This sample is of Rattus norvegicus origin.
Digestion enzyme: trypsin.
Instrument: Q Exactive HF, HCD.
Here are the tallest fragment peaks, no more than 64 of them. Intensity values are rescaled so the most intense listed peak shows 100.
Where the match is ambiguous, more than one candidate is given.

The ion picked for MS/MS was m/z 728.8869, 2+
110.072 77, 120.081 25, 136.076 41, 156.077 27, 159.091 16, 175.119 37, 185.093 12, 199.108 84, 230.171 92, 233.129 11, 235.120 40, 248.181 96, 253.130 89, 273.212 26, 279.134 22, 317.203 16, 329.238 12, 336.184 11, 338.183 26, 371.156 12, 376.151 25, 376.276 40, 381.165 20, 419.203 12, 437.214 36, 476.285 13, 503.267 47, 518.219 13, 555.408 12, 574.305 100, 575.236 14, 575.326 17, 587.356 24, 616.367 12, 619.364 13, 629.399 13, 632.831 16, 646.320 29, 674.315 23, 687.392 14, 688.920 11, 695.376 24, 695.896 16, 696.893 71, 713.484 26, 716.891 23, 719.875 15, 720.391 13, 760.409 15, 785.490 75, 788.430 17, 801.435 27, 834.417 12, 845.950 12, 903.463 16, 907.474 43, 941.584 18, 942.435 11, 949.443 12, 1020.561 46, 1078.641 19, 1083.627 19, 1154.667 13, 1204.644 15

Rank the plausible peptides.
- [+229.1629]-SPASSTFLPSPH - 99%

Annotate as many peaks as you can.
156.077 [y1], 253.130 [y2], 437.214 [y4], 317.203 [b1], 760.409 [b6], 907.474 [b7], 1020.561 [b8], 1204.644 [b10], 235.120 [y2-H2O], 419.203 [y4-H2O], 719.875 [precursor-H2O²⁺], 110.072 [imm H], 120.081 [imm F], 230.171 [tag ion]

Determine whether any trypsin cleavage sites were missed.
No missed cleavages.